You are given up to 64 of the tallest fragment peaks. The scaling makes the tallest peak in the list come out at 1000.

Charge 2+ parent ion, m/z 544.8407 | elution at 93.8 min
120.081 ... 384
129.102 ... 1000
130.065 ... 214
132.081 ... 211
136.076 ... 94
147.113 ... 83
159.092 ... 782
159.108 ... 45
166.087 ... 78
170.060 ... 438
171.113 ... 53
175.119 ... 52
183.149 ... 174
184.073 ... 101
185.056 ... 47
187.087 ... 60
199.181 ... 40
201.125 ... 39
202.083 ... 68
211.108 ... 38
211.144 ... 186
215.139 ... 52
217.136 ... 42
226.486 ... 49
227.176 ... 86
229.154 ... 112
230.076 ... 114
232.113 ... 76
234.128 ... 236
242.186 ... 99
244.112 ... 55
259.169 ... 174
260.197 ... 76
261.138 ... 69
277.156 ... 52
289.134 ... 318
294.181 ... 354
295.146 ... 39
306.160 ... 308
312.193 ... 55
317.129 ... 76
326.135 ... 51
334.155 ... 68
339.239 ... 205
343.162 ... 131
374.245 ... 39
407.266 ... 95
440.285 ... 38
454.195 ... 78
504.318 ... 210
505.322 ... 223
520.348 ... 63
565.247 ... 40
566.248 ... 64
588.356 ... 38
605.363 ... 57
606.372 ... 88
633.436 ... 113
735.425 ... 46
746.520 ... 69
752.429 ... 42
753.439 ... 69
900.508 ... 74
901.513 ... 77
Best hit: NDLILLFLK 90%
Mods: none
Calculated monoisotopic mass: 1087.6641 Da
Precursor mass error: +2.5 ppm
Explained intensity: 27%
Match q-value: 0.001
Observed mass: 1087.667 Da
Residues whose order the peaks leave open: N1-D2
Peak assignments: F immonium = 120.081, y1-H2O = 129.102, y1 = 147.113, a2 = 202.083, b2 = 230.076, y2-H2O = 242.186, y2 = 260.197, b3-NH3 = 326.135, b3 = 343.162, y3 = 407.266, y4 = 520.348, y5 = 633.436, y6 = 746.520

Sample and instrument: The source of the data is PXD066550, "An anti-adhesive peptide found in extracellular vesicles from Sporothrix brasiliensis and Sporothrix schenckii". The biological material was derived from Sporothrix sp. Protease: trypsin. Fragmentation was carried out by HCD, with Orbitrap Exploris 480 as the instrument.